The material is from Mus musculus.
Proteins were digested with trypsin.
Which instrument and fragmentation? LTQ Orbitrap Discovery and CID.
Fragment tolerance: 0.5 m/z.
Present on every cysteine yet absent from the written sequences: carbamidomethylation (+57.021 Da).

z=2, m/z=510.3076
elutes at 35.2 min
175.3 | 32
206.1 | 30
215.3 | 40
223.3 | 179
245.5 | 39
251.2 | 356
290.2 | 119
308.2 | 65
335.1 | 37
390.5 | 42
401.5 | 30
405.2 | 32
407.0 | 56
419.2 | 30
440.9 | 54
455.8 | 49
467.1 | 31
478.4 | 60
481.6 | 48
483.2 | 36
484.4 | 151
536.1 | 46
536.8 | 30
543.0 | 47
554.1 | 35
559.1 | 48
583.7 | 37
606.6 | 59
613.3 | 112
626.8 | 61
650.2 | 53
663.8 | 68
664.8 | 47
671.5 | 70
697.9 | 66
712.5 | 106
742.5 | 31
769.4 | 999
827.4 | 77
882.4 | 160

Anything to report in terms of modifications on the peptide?
No, none.

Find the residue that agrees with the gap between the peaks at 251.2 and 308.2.
Measured gap 57.0 versus residue mass 57.0: a match to glycine (G).

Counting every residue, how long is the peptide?
Residues: 9.

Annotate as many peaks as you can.
175.3 = y1 +R, 484.4 = y4 +PLV, 613.3 = y5 +E, 712.5 = y6 +V, 769.4 = y7 +G, 882.4 = y8 +L, 251.2 = b2 +HL, 308.2 = b3 +G, 536.1 = b5 +VE, 290.2 = b3-18, 827.4 = b8-18, 223.3 = a2

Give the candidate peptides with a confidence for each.
HLGVEPLVR
Posterior probability: 0.99